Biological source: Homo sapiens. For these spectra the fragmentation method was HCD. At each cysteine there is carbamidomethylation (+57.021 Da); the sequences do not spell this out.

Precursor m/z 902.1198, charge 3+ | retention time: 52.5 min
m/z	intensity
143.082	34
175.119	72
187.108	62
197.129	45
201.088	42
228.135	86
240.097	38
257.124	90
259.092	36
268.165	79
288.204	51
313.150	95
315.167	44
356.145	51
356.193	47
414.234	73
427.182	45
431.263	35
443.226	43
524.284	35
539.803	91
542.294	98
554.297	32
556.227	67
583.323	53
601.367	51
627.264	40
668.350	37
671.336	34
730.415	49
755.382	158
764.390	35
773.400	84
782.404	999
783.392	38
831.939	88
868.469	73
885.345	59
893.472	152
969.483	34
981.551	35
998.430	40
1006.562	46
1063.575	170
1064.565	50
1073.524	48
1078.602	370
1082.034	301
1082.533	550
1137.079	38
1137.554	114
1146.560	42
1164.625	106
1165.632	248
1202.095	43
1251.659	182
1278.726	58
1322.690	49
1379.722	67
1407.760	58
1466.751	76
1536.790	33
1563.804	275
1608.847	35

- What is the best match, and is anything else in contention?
  VSVQQPEEAEAEELSPLLSNELHR, probability 99%

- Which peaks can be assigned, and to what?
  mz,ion
175.119,y1
187.108,b2
268.165,b3-H2O
315.167,int. SVQ
356.145,int. PEE
356.193,int. VQQ
414.234,b4
427.182,int. PEEA
443.226,int. SVQQ
524.284,b5-H2O
539.803,y9++
542.294,b5
554.297,y4
556.227,int. PEEAE
583.323,y10++
627.264,int. PEEAEA
668.350,y5
755.382,y6
868.469,y7
981.551,y8
1073.524,y19-NH3++
1078.602,y9
1082.034,y19++
1082.533,y19++ M+1
1137.554,y20-NH3++
1165.632,y10
1278.726,y11
1407.760,y12
1536.790,y13